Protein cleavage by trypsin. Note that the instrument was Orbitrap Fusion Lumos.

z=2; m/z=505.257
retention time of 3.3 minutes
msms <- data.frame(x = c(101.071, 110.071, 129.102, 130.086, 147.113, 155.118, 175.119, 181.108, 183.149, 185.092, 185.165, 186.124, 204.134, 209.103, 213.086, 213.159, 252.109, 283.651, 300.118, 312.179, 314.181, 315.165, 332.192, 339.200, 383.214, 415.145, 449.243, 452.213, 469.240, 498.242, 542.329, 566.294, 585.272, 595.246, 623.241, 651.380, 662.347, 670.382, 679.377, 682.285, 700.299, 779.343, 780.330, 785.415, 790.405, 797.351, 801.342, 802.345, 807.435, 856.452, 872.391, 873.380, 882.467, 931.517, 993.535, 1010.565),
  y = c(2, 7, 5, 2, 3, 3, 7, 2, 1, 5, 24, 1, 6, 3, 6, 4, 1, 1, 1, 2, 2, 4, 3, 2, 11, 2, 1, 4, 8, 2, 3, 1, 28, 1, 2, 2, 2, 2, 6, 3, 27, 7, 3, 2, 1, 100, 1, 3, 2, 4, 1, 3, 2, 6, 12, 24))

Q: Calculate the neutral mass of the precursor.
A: Applying (m/z − 1.00728) × 2 yields 1008.499 Da.

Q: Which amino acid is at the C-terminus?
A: Arginine (R)

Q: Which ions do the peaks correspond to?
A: 175.119 y1, 312.179 y2, 383.214 y3, 498.242 y4, 585.272 y5, 700.299 y6, 797.351 y7, 213.159 b2, 682.285 y6-18, 779.343 y7-18, 780.330 y7-17, 185.165 a2, 181.108 internal AH-28, 185.092 internal PD-28, 209.103 internal AH, 213.086 internal PD, 300.118 internal PDS, 415.145 internal PDSD, 623.241 internal PDSDAH, 110.071 imm H

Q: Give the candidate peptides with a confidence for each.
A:
#1 VIPDSDAHR (99%)

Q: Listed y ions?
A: y1, y2, y3, y4, y5, y6 and y7.

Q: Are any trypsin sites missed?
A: No site was missed.

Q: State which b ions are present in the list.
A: b2.

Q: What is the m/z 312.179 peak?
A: The peak at m/z 312.179 is the ion y2, which here means the last 2 residues (HR), charge 1+.